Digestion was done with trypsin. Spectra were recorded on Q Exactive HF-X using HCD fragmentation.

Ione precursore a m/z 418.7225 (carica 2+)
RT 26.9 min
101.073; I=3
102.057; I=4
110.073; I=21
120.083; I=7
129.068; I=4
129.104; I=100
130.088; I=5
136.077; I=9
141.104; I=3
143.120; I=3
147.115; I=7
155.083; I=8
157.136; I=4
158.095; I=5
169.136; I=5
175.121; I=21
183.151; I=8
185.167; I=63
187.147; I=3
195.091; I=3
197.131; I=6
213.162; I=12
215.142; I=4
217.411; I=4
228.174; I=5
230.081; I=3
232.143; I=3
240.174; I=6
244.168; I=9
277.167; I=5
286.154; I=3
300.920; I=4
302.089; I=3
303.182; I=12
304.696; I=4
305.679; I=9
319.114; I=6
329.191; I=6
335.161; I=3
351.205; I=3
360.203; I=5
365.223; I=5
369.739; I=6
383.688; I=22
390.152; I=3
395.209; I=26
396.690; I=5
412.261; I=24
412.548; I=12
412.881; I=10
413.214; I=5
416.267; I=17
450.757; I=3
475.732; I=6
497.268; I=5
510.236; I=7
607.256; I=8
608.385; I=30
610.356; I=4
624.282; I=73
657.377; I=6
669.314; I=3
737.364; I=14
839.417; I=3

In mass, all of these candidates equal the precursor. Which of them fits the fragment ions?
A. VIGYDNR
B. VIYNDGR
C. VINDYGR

C

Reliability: 99%
Assigned peaks: 624.282 -> y5; 185.167 -> a2; 395.209 -> y3; 175.121 -> y1; 737.364 -> y6; 213.162 -> b2; 136.077 -> immonium Y; 607.256 -> y5-NH3; 510.236 -> y4; 158.095 -> y1-NH3; 232.143 -> y2